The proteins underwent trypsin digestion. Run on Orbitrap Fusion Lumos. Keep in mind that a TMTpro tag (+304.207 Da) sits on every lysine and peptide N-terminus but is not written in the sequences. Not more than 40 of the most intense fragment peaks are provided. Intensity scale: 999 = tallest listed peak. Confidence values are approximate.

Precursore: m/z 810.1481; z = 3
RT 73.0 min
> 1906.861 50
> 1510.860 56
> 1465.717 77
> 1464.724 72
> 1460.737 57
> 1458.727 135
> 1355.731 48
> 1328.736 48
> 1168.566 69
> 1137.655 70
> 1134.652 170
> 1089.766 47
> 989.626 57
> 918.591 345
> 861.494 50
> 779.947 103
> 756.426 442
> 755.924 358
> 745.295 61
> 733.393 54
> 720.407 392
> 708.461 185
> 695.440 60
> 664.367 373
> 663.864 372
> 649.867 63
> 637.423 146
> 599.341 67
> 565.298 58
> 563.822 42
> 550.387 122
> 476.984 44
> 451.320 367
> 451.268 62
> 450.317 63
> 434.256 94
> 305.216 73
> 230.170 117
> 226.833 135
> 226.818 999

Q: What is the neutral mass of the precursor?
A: Computed: 2427.422 Da. Method: (m/z − 1.00728) × 3.

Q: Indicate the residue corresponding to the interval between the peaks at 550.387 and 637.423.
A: Gap: 87.036 | Match: serine (S) | Residue mass: 87.032

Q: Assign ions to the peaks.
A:
305.22: intact tag
434.26: b1
451.32: y1
550.39: y2
563.82: b4^2+
565.30: b2
599.34: b5^2+
637.42: y3
663.86: b6^2+
664.37: b6^2+ 13C
708.46: y4
720.41: b7^2+
755.92: b8^2+
756.43: b8^2+ 13C
918.59: y6
989.63: y7

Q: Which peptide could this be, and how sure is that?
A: EMKEAELAPLASVK
Reliability: 99%

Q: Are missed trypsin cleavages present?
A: 1: after K3.

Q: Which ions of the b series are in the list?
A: b1, b2, b4, b5, b6, b7 and b8.

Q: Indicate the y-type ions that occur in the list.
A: y1, y2, y3, y4, y6 and y7.

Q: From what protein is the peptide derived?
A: Succinate-semialdehyde dehydrogenase (NADP+) (gabD, Q6MLS9), residues 287 to 300.